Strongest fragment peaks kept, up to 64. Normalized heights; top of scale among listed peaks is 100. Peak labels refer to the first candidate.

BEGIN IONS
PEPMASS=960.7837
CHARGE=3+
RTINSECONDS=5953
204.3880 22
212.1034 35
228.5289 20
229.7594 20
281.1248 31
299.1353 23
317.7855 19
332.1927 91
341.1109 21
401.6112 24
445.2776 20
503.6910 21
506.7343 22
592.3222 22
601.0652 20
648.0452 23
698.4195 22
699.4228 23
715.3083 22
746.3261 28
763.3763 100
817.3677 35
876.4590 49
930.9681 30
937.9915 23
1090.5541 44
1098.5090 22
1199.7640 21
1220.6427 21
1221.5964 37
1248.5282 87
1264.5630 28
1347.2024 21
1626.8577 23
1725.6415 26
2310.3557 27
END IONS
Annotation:
m/z 332.19: y3
m/z 445.28: y4
m/z 763.38: y7
m/z 876.46: y8
m/z 1090.55: y10
m/z 1221.60: y11
m/z 746.33: b6
m/z 817.37: b7
m/z 1248.53: b11
m/z 212.10: NP internal
m/z 281.12: PNS-18 internal
m/z 299.14: PNS internal
First choice: MSNYHIATTDNPNSLMDVLSC(cam)ALGQK (confidence 0.90)
Monoisotopic mass: 2879.3252 Da | Precursor mass error: +1.4 ppm | Bond coverage: 9 of 25 | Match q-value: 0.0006 | Stretches of unproven order: M1-I6, T8-N11, P12-L15, D17-V18, S20-A22, G24-K26

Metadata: Digestion of the proteins employed trypsin. Mass spectrometer used: Q Exactive.